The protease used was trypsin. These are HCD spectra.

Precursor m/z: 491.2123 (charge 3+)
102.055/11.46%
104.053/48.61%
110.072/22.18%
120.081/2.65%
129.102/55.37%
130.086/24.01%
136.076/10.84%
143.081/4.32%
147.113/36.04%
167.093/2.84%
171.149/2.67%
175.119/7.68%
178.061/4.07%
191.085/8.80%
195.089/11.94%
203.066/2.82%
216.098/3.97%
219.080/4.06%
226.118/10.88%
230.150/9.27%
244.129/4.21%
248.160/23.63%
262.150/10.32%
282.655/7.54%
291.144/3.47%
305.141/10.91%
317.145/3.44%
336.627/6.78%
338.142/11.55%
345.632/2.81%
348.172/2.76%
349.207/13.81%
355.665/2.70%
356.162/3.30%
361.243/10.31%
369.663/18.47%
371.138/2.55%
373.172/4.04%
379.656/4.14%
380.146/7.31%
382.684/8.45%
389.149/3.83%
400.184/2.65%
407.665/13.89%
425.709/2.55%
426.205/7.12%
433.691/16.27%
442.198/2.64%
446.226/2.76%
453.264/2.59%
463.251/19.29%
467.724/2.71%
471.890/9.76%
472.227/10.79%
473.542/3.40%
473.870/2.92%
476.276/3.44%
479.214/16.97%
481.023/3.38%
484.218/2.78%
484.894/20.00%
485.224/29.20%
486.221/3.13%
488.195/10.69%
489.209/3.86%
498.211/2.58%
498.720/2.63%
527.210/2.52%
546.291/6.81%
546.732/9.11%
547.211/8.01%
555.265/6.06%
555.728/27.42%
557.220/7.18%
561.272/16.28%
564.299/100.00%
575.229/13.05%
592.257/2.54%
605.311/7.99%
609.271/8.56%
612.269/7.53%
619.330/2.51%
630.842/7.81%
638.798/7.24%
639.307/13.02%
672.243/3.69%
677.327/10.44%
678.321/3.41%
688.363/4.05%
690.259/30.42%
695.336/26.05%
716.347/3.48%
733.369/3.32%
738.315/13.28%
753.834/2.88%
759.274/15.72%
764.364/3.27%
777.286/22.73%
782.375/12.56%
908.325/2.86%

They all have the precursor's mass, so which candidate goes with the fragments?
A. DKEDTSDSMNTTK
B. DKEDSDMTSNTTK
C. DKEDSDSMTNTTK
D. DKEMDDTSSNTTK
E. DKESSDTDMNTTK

C, i.e. DKEDSDSMTNTTK. The counts of b and y ions that match are 8 for A, 11 for B, 18 for C, 6 for D and 6 for E.

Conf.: firm
Fragment assignments: 102.06 imm(E); 104.05 imm(M); 129.10 y1-H2O; 130.09 y1-NH3; 147.11 y1; 191.09 internal-SM-CO; 203.07 internal-DS; 216.10 internal-TN; 219.08 internal-SM; 226.12 b2-H2O; 230.15 y2-H2O; 244.13 b2; 248.16 y2; 282.66 y5 2+; 317.15 internal-TNT; 336.63 b6-H2O 2+; 345.63 b6 2+; 348.17 y6 2+; 349.21 y3; 373.17 b3; 380.15 b7-H2O 2+; 382.68 y7-H2O 2+; 389.15 b7 2+; 446.23 y4-NH3; 463.25 y4; 488.20 b4; 546.29 y5-H2O; 557.22 b5-H2O; 564.30 y5; 575.23 b5; 672.24 b6-H2O; 677.33 y6-H2O; 678.32 y6-NH3; 690.26 b6; 695.34 y6; 759.27 b7-H2O; 764.36 y7-H2O; 777.29 b7; 782.38 y7; 908.33 b8